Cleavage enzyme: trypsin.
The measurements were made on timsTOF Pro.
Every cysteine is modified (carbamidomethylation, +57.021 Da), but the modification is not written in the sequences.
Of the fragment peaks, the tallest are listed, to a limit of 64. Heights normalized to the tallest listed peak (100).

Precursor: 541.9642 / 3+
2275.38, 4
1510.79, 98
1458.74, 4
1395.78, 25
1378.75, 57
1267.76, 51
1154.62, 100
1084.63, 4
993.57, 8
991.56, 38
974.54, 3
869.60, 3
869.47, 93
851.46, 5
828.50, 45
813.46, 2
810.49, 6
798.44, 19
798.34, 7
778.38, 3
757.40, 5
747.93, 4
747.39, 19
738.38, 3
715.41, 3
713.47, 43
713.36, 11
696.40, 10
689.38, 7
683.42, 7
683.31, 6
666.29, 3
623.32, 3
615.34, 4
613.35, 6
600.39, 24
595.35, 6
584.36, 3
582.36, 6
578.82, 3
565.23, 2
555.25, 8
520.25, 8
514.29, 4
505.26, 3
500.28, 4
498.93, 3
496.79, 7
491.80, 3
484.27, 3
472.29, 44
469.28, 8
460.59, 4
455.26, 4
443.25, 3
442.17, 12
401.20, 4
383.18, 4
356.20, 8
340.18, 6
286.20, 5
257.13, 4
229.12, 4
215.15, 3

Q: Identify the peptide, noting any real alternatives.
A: LDQIYYDLKPTVR
Estimated confidence: 99%

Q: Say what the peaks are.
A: 1154.62 -> y9, 1510.79 -> y12, 1378.75 -> y11-17, 828.50 -> y7, 472.29 -> y4, 713.47 -> y6, 991.56 -> y8, 1395.78 -> y11, 600.39 -> y5, 747.39 -> y12-17^2, 442.17 -> int. YYD, 555.25 -> int. IYYD, 689.38 -> y11-18^2, 810.49 -> y7-18, 455.26 -> y4-17, 229.12 -> b2, 974.54 -> y8-17, 778.38 -> b6-18

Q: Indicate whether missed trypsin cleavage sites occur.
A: Count: 0.